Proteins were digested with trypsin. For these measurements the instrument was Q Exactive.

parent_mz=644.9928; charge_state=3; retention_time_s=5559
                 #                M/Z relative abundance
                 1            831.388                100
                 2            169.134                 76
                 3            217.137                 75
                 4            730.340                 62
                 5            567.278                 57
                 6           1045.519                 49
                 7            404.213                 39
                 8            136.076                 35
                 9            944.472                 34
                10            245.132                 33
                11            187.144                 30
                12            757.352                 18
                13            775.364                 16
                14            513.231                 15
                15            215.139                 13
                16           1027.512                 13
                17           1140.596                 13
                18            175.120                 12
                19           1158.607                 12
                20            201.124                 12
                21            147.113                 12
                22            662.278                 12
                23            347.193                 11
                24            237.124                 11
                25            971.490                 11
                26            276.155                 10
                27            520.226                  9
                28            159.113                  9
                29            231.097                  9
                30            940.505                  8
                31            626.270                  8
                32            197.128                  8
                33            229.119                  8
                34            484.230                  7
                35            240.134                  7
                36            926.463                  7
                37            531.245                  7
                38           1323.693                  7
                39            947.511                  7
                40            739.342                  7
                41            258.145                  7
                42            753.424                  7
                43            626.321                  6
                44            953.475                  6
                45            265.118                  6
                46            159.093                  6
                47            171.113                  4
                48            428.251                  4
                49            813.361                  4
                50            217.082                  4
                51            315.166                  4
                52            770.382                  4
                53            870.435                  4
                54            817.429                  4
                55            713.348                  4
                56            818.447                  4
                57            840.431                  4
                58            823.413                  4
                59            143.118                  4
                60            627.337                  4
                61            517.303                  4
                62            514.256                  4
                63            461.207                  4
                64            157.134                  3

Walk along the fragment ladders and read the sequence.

The neutral mass calculated from the precursor m/z 644.9928 and charge 3+ is 1931.957 Da.

y series | from C-terminus | start H2O + H+ (19.018):
y1 147.113: +128.095 = K
y2 276.155: +129.042 = E
y3 347.193: +71.038 = A
y4 404.213: +57.020 = G
y5 567.278: +163.065 = Y
y6 730.340: +163.062 = Y
y7 831.388: +101.048 = T
y8 944.472: +113.084 = L/I
y9 1045.519: +101.047 = T
y10 1158.607: +113.088 = L/I
Step from the final y ion to the whole peptide (MH+): 774.36 = a gap of unknown composition

Stepping through the b ions from the N-terminus, beginning from a proton (1.007):
b2 245.132: +244.125 = a gap, perhaps F + P, or L/I + M
b4 461.207: +216.075 = a gap, perhaps D + T, or E + S
b ion 662.278: +201.071 = a gap, perhaps N + S
b ion 775.364: +113.086 = L/I

These singly charged ions give only part of the sequence: [244.125 Da][216.075 Da][201.071 Da]LLTLTYYGAEK. Read L as L or I.

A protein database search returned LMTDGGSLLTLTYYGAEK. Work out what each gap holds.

LM weighs 244.125, for the gap of 244.125.
TD weighs 216.075, for the gap of 216.075.
GGS weighs 201.075, for the gap of 201.071.
Whole peptide: calculated 1931.955 Da, measured 1931.957.

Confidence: 99%
Fragment assignments: y7 at 831.388, a2 at 217.137, y6 at 730.340, y5 at 567.278, y9 at 1045.519, y4 at 404.213, immonium Y at 136.076, y8 at 944.472, b2 at 245.132, internal LT-CO at 187.144, b8-H2O at 757.352, b8 at 775.364, internal LT at 215.139, y9-H2O at 1027.512, y10-H2O at 1140.596, y10 at 1158.607, internal SL at 201.124, y1 at 147.113, b7 at 662.278, y3 at 347.193, internal TY-CO at 237.124, b10-H2O at 971.490, y2 at 276.155, internal LT-H2O at 197.128, y8-H2O at 926.463, y2-H2O at 258.145, internal TY at 265.118, internal TD at 217.082, internal GGSL at 315.166, b9-H2O at 870.435, y11-H2O++ at 627.337, y9-H2O++ at 514.256, b4 at 461.207